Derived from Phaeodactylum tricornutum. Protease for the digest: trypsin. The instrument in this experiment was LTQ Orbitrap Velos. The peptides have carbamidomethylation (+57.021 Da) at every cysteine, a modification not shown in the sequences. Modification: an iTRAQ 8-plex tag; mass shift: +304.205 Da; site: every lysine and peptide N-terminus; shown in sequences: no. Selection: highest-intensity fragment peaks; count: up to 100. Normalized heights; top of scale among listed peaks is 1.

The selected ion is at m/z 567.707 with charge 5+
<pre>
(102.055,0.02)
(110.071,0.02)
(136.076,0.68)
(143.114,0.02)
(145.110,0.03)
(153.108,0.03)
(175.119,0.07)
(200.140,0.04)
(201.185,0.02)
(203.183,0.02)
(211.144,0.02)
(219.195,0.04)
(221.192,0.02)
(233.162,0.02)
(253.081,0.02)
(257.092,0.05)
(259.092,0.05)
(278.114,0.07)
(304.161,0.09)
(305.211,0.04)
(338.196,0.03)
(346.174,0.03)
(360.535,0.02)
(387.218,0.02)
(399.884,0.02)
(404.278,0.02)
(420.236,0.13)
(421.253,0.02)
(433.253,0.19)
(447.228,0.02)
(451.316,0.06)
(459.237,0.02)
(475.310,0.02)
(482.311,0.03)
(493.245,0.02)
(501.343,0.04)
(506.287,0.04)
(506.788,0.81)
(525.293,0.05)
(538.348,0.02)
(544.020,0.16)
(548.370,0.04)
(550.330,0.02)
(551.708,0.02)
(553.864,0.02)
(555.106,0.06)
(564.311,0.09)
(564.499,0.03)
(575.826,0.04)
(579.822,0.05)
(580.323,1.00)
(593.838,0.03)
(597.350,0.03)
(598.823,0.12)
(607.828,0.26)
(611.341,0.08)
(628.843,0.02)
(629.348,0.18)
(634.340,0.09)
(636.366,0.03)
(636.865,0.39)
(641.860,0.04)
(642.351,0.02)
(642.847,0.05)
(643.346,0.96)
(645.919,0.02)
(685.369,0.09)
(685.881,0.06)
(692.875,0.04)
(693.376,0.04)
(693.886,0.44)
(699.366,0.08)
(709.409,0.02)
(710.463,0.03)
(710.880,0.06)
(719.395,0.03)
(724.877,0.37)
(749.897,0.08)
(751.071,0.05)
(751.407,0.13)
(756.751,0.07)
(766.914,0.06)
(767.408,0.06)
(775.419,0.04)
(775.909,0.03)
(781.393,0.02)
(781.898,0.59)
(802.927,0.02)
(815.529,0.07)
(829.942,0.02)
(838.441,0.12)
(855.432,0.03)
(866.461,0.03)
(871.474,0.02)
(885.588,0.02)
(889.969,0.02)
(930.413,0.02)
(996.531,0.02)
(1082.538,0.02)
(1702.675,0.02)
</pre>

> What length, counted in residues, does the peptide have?
It contains 18 residues.

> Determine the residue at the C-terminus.
Arginine (R).

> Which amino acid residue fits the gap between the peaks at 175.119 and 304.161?
Delta = 129.042; match: glutamate (E) (residue mass 129.043).

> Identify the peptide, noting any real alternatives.
DM(ox)PPRPLSAYNLFFKEER [firm]

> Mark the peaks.
* 580.323 = y6²⁺
* 643.346 = b9²⁺
* 506.788 = y5²⁺
* 136.076 = immonium Y
* 781.898 = b11²⁺
* 693.886 = y8²⁺
* 636.865 = y7²⁺
* 724.877 = b10²⁺
* 607.828 = b8²⁺
* 433.253 = y4²⁺
* 420.236 = b1
* 598.823 = b8-H2O²⁺
* 838.441 = b12²⁺
* 685.369 = y8-NH3²⁺
* 564.311 = b7²⁺
* 304.161 = y2
* 634.340 = b9-H2O²⁺
* 278.114 = internal YN
* 756.751 = y16³⁺
* 175.119 = y1
* 259.092 = internal EE
* 775.419 = y9²⁺
* 305.211 = intact tag
* 338.196 = y5³⁺
* 211.144 = internal PL
* 387.218 = y6³⁺
* 102.055 = immonium E
* 996.531 = b6-H2O

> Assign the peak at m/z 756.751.
The peak at m/z 756.751 belongs to y16³⁺, i.e. the last 16 residues (PPRPLSAYNLFFKEER), charge 3+.

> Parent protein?
HMG box domain-containing protein (PTTT1_LOCUS46996, A0A8J9X7N9), residues 52 to 69.

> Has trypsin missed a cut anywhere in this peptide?
1 skipped, after K15.

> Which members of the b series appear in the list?
b1, b7, b8, b9, b10, b11 and b12.